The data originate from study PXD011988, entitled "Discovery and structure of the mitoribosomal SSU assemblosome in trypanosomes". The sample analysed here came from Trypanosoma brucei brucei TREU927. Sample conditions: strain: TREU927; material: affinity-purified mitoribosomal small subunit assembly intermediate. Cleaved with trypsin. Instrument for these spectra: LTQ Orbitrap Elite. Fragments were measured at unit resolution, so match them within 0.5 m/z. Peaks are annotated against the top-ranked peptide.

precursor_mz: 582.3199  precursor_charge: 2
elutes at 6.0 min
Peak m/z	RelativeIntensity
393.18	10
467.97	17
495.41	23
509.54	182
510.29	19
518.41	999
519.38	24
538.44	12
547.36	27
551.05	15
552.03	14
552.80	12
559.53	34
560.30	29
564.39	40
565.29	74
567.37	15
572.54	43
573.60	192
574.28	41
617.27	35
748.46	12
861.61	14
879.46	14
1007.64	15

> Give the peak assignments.
  547.36 y4
  617.27 b5
  748.46 b6 +M
  509.54 b8(2+) +IR
  495.41 y8-H2O(2+)
  573.60 precursor-H2O(2+)

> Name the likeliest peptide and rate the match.
RMVTEMIRK (98%)

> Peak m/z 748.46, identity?
The peak at m/z 748.46 is the ion b6, which here means the first 6 residues (RMVTEM), charge 1+.